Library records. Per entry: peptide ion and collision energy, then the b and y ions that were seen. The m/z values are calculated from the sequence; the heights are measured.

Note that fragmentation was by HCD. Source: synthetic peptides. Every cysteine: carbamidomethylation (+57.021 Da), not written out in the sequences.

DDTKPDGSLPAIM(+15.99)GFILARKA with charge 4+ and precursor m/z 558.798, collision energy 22
231.06;3 [b2]
408.67;3 [b8^2]
435.26;56 [y12^3]
465.21;3 [b9^2]
472.95;2 [y13^3]
558.37;23 [y5]
559.31;53 [y16^3]
568.34;3 [y10^2]
603.85;4 [y11^2]
652.38;100 [y12^2]
668.04;9 [y19^3]
780.95;2 [y15^2]
816.34;17 [b8]
929.42;11 [b9]

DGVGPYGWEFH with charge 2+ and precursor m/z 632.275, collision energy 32
156.08;100 [y1]
173.06;22 [b2]
272.12;31 [b3]
303.15;49 [y2]
329.15;13 [b4]
419.68;5 [y6^2]
432.19;31 [y3]
468.21;53 [y7^2]
496.72;28 [y8^2]
618.27;24 [y4]
675.29;78 [y5]
838.35;50 [y6]
935.40;41 [y7]
992.43;68 [y8]

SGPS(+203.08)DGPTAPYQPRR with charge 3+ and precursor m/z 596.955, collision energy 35
145.06;1 [b2]
175.12;9 [y1]
242.11;1 [b3]
408.73;4 [y6^2]
428.27;4 [y3]
444.25;3 [y7^2]
543.30;7 [y9^2]
571.81;100 [y10^2]
629.32;10 [y11^2]
774.38;4 [y12^2]
816.45;7 [y6]
988.53;1 [y8]
1142.61;5 [y10]

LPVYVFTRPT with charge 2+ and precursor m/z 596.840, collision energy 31
211.14;40 [b2]
217.12;7 [y2]
310.21;21 [b3]
373.22;5 [y3]
442.24;1 [y7^2]
473.28;9 [b4]
474.27;16 [y4]
488.78;3 [b8^2]
540.30;55 [y9^2]
572.34;5 [b5]
621.34;51 [y5]
719.41;1 [b6]
720.40;44 [y6]
883.47;100 [y7]
976.56;3 [b8]
982.54;40 [y8]
1079.59;12 [y9]

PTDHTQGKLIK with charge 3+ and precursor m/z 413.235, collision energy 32
147.11;100 [y1]
187.14;15 [y3^2]
199.11;13 [b2]
226.10;7 [b4^2]
260.20;37 [y2]
314.13;14 [b3]
373.28;16 [y3]
433.21;9 [b8^2]
451.19;21 [b4]
462.78;25 [y8^2]
489.75;19 [b9^2]
558.40;23 [y5]
570.82;24 [y10^2]
680.30;5 [b6]
686.46;5 [y6]
787.50;16 [y7]

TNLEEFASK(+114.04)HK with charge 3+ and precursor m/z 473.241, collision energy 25
147.11;5 [y1]
216.10;35 [b2]
307.17;3 [y4^2]
329.18;4 [b3]
342.69;3 [y5^2]
416.23;12 [y6^2]
458.22;2 [b4]
480.75;36 [y7^2]
526.31;4 [y3]
545.27;43 [y8^2]
587.27;1 [b5]
601.81;100 [y9^2]
613.34;15 [y4]
658.83;34 [y10^2]
684.38;15 [y5]
831.45;11 [y6]
960.49;9 [y7]
1089.53;3 [y8]

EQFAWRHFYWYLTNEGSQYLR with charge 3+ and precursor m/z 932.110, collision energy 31
175.12;22 [y1]
258.11;22 [b2]
288.20;4 [y2]
405.18;6 [b3]
451.27;9 [y3]
476.21;3 [b4]
478.23;17 [b7^2]
534.26;3 [y9^2]
551.76;45 [b8^2]
579.32;5 [y4]
633.30;63 [b9^2]
662.29;6 [b5]
666.36;10 [y5]
723.38;56 [y6]
726.34;40 [b10^2]
807.87;38 [b11^2]
818.39;15 [b6]
852.42;30 [y7]
864.41;11 [b12^2]
920.44;2 [y14^2]
955.45;23 [b7]
966.46;47 [y8]
1036.48;2 [b15^2]
1067.02;5 [y16^2]
1067.51;100 [y9]
1102.52;13 [b8]
1160.06;6 [y17^2]
1180.60;55 [y10]
1195.58;10 [y18^2]
1265.59;18 [b9]
1269.11;16 [y19^2]
1343.66;34 [y11]
1451.66;6 [b10]
1529.74;13 [y12]
1614.73;4 [b11]
1692.80;6 [y13]
1839.87;2 [y14]

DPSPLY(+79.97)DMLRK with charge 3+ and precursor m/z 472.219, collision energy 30
147.11;3 [y1]
213.09;18 [b2]
274.17;6 [y4^2]
300.12;9 [b3]
303.21;4 [y2]
416.30;5 [y3]
453.20;16 [y6^2]
509.74;23 [y7^2]
510.26;11 [b5]
547.34;6 [y4]
558.27;100 [y8^2]
601.79;41 [y9^2]
650.31;2 [y10^2]
662.37;9 [y5]
905.40;20 [y6]
1018.48;10 [y7]
1115.53;2 [y8]

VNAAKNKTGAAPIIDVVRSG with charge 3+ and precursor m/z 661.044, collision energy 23
214.12;22 [b2]
285.16;11 [b3]
478.28;100 [y9^2]
513.79;44 [b11^2]
618.86;22 [b13^2]
632.34;33 [y6]
675.40;11 [b14^2]
745.42;33 [y7]
813.47;22 [y16^2]
884.49;11 [b9]
955.56;56 [y9]
1026.57;33 [b11]

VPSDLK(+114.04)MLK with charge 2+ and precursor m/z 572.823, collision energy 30
147.11;6 [y1]
197.13;5 [b2]
260.20;2 [y2]
391.24;3 [y3]
474.76;1 [y7^2]
523.29;100 [y8^2]
633.38;4 [y4]
746.46;4 [y5]
861.49;7 [y6]
885.45;1 [b7]
948.52;24 [y7]
998.53;2 [b8]
1045.57;14 [y8]

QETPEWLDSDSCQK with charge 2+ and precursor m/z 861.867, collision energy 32
147.11;6 [y1]
258.11;61 [b2]
275.17;12 [y2]
359.16;45 [b3]
435.20;17 [y3]
522.23;54 [y4]
637.26;17 [y5]
682.79;30 [y11^2]
724.29;61 [y6]
733.32;12 [y12^2]
839.32;90 [y7]
952.40;75 [y8]
1138.48;73 [y9]
1267.53;21 [y10]
1364.58;100 [y11]
1465.63;17 [y12]

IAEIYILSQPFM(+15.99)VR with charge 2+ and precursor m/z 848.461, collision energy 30
175.12;12 [y1]
185.13;33 [b2]
274.19;8 [y2]
314.17;100 [b3]
421.22;3 [y3]
427.26;28 [b4]
568.29;2 [y4]
590.32;58 [b5]
665.34;97 [y5]
703.40;35 [b6]
793.40;31 [y6]
880.43;95 [y7]
993.52;86 [y8]
1106.60;50 [y9]
1269.67;50 [y10]
1382.75;7 [y11]